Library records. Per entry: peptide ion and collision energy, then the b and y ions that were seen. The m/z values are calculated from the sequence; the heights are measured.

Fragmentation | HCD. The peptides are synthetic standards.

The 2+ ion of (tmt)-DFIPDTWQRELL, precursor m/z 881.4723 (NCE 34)
'132.102': 20 [y1]
'245.186': 20 [y2]
'345.197': 669 [b1]
'492.266': 959 [b2]
'530.330': 60 [y4]
'579.301': 10 [y9^2]
'605.350': 999 [b3]
'658.388': 40 [y5]
'694.862': 110 [b9^2]
'702.402': 20 [b4]
'759.383': 170 [b10^2]
'815.925': 130 [b11^2]
'817.429': 509 [b5]
'844.468': 50 [y6]
'918.477': 170 [b6]
'945.515': 799 [y7]
'1060.542': 60 [y8]
'1104.556': 70 [b7]
'1157.595': 759 [y9]
'1232.615': 40 [b8]
'1270.679': 100 [y10]
'1417.747': 180 [y11]

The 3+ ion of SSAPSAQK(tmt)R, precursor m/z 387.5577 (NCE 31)
'175.071': 100 [b2]
'175.119': 110 [y1]
'266.692': 20 [y2^2]
'330.721': 20 [y3^2]
'366.240': 80 [y4^2]
'409.756': 370 [y5^2]
'458.282': 999 [y6^2]
'493.801': 380 [y7^2]
'537.317': 130 [y8^2]

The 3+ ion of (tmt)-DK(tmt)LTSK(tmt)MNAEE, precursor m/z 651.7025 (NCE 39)
'148.060': 202 [y1]
'277.103': 36 [y2]
'345.197': 999 [b1]
'351.731': 274 [b2^2]
'408.273': 262 [b3^2]
'458.797': 226 [b4^2]
'502.313': 143 [b5^2]
'680.942': 131 [b6^2]
'803.484': 214 [b8^2]
'804.955': 226 [y10^2]
'815.539': 95 [b3]
'839.002': 48 [b9^2]
'903.524': 48 [b10^2]
'916.587': 48 [b4]
'950.481': 71 [y6]
'1003.619': 71 [b5]
'1037.513': 143 [y7]
'1138.561': 155 [y8]
'1251.645': 59 [y9]

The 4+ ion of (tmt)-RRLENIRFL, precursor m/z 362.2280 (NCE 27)
'132.102': 250 [y1]
'181.462': 375 [b2^3]
'262.171': 999 [b4^3]
'279.170': 250 [y2]
'300.186': 375 [b5^3]
'389.914': 125 [b7^3]
'392.753': 125 [b4^2]
'435.271': 624 [y3]
'449.775': 250 [b5^2]
'506.317': 250 [b6^2]
'548.355': 250 [y4]
'662.398': 250 [y5]

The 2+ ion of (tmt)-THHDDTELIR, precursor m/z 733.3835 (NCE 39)
'175.119': 959 [y1]
'331.218': 609 [b1]
'401.287': 290 [y3]
'468.277': 519 [b2]
'468.722': 360 [b6^2]
'499.749': 210 [y8^2]
'533.244': 839 [b7^2]
'589.786': 250 [b8^2]
'631.377': 999 [y5]
'720.363': 220 [b4]
'746.404': 559 [y6]
'835.390': 440 [b5]
'861.431': 400 [y7]
'998.490': 509 [y8]
'1135.549': 470 [y9]

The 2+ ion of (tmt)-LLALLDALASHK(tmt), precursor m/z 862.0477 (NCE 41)
'343.254': 999 [b1]
'376.276': 400 [y1]
'456.338': 909 [b2]
'513.335': 270 [y2]
'527.375': 909 [b3]
'600.367': 240 [y3]
'640.460': 320 [b4]
'671.404': 220 [y4]
'753.544': 110 [b5]
'784.488': 100 [y5]
'855.525': 190 [y6]
'868.570': 370 [b6]
'939.608': 230 [b7]
'970.552': 110 [y7]
'1052.692': 90 [b8]
'1083.636': 110 [y8]
'1123.729': 70 [b9]
'1196.720': 80 [y9]

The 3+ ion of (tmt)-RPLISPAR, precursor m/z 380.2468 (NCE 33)
'172.108': 150 [y3^2]
'175.119': 759 [y1]
'193.639': 220 [b1^2]
'215.624': 60 [y4^2]
'242.166': 20 [b2^2]
'246.156': 70 [y2]
'298.708': 140 [b3^2]
'343.209': 599 [y3]
'355.250': 150 [b4^2]
'377.235': 60 [y7^2]
'386.271': 70 [b1]
'398.766': 939 [b5^2]
'430.241': 999 [y4]
'447.292': 160 [b6^2]
'482.811': 330 [b7^2]
'543.325': 380 [y5]
'596.408': 40 [b3]
'656.409': 60 [y6]
'709.492': 20 [b4]
'753.462': 210 [y7]
'796.524': 30 [b5]